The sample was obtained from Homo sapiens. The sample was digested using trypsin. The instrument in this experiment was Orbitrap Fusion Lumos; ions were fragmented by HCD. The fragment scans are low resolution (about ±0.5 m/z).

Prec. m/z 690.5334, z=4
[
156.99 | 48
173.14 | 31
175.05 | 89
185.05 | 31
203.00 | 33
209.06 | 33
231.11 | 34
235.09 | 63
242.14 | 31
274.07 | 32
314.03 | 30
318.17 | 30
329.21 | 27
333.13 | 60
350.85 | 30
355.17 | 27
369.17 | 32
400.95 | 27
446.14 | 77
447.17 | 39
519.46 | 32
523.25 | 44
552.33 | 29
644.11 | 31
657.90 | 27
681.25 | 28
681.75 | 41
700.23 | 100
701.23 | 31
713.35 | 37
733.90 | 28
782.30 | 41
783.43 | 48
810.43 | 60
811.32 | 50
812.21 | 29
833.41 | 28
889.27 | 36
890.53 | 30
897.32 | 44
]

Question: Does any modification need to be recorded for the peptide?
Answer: Modifications to report: none.

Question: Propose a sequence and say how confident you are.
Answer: HASSSDDFSDFSDDSDFSPSEKGHR 0.99

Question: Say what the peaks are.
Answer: 175.05 -> y1+; 369.17 -> y3+; 314.03 -> y5++; 713.35 -> y6+; 810.43 -> y7+; 897.32 -> y8+; 681.75 -> y12++; 782.30 -> y14++; 209.06 -> b2+; 700.23 -> b7+; 350.85 -> b7++; 355.17 -> a4+; 701.23 -> b7+ isotope

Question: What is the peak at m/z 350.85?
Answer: The ion b7++ accounts for m/z 350.85: the first 7 residues (HASSSDD), charge 2+.

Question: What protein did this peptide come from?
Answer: Zinc finger CCCH domain-containing protein 4 (ZC3H4, Q9UPT8), residues 129 to 153.